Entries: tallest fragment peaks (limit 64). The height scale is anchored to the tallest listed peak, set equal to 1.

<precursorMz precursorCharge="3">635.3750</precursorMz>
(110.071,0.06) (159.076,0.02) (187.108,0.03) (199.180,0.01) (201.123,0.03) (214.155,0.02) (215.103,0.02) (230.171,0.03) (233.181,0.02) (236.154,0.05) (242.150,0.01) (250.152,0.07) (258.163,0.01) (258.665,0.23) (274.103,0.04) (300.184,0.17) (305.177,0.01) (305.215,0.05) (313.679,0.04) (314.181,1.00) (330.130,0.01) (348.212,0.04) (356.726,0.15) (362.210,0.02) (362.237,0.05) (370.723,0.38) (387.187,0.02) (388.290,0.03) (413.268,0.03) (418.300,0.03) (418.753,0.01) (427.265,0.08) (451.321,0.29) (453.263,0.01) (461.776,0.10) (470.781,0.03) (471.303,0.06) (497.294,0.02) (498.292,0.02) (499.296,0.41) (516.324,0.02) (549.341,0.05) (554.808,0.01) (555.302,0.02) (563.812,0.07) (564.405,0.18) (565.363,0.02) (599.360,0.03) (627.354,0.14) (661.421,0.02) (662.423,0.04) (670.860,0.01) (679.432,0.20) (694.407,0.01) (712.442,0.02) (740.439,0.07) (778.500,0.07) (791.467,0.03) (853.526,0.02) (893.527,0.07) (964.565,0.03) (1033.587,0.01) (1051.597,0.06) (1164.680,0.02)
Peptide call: [TMTpro]-GHQLLSADVDIK[TMTpro] (prob. 0.99)
Calculated mass: 1903.1024 Da; Precursor mass error: +0.4 ppm; Matched intensity: 79%; Backbone bonds with an ion: 11 of 11; From protein: Vesicle-fusing ATPase (NSF, P46459); Protein's organism: Homo sapiens; Precursor neutral mass: 1903.103 Da; Residues whose order the peaks leave open: none
Peak annotations: 451.321 [y1], 564.405 [y2], 679.432 [y3], 778.500 [y4], 893.527 [y5], 964.565 [y6], 1051.597 [y7], 1164.680 [y8], 362.237 [b1], 499.296 [b2], 250.152 [b2^2], 627.354 [b3], 314.181 [b3^2], 740.439 [b4], 370.723 [b4^2], 853.526 [b5], 427.265 [b5^2], 470.781 [b6^2], 563.812 [b8^2], 670.860 [b10^2], 661.421 [y3-H2O], 1033.587 [y7-H2O], 694.407 [y10-H2O^2], 305.177 [b3-H2O^2], 362.210 [b4-NH3^2], 418.753 [b5-NH3^2], 461.776 [b6-H2O^2], 497.294 [b7-H2O^2], 554.808 [b8-H2O^2], 555.302 [b8-NH3^2], 471.303 [a2], 599.360 [a3], 712.442 [a4], 159.076 [SA internal], 187.108 [DV-CO internal], 201.123 [LS internal], 214.155 [QL-CO internal], 215.103 [DV internal], 242.150 [QL internal], 274.103 [SAD internal], 330.130 [DVD internal], 387.187 [LSAD internal], 110.071 [imm H], 305.215 [whole tag]

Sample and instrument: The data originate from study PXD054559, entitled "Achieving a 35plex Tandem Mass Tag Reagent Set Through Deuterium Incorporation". Source organism: Homo sapiens. The sample: material: cells. Digestion enzyme: trypsin. Spectra were acquired by HCD fragmentation.